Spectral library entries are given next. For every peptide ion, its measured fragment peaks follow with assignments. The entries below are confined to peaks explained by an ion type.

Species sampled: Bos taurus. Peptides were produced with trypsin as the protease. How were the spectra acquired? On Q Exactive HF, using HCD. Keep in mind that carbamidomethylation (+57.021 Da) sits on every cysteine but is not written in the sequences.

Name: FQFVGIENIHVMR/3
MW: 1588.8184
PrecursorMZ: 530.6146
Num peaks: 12
175.118 553 y1
259.108 418 b2-NH3
276.133 999 b2
306.156 310 y2
405.229 282 y3
506.272 193 y8^2
542.288 733 y4
655.370 230 y5
699.342 363 b12-H2O^2
769.411 414 y6
898.448 567 y7
1068.547 479 y9
How sure: high, 99%

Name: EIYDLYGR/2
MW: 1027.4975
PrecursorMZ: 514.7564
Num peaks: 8
175.118 798 y1
215.139 999 a2
232.140 157 y2
243.134 190 b2
395.204 556 y3
508.286 615 y4
623.312 848 y5
786.379 833 y6
How sure: high, 99%

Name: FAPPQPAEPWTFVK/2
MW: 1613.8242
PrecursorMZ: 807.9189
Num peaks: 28
147.113 132 y1
159.091 29 immonium W
191.118 50 a2
195.112 43 internal PP
198.123 31 internal PQ-CO
201.086 30 internal AE
219.112 45 b2
226.119 157 internal PQ
246.181 104 y2
316.166 15 b3
323.171 225 internal PPQ
393.250 56 y3
494.296 44 y4
523.249 17 internal PQPAE
541.274 16 b5
592.809 37 y10-H2O^2
620.304 93 internal PPQPAE
631.326 20 internal PWTFV
650.336 45 y11^2
698.867 999 y12^2
777.430 159 y6
906.468 15 y7
977.497 20 y8
1074.560 379 y9
1185.593 33 y10-NH3
1202.605 30 y10
1299.677 135 y11
1396.716 20 y12
How sure: high, 99%

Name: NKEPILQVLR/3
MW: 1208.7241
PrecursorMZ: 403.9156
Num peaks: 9
158.092 325 y1-NH3
175.119 930 y1
288.205 244 y2
372.186 273 b3
387.272 677 y3
498.309 319 y4-NH3
515.334 999 y4
582.324 408 b5
628.416 692 y5
How sure: high, 99%

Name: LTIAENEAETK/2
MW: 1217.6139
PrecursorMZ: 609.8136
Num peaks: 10
147.112 672 y1
187.144 873 a2
197.128 369 b2-H2O
215.139 879 b2
248.161 575 y2
310.214 230 b3-H2O
448.234 274 y4
820.363 445 y7
891.391 999 y8
1004.483 314 y9
How sure: high, 99%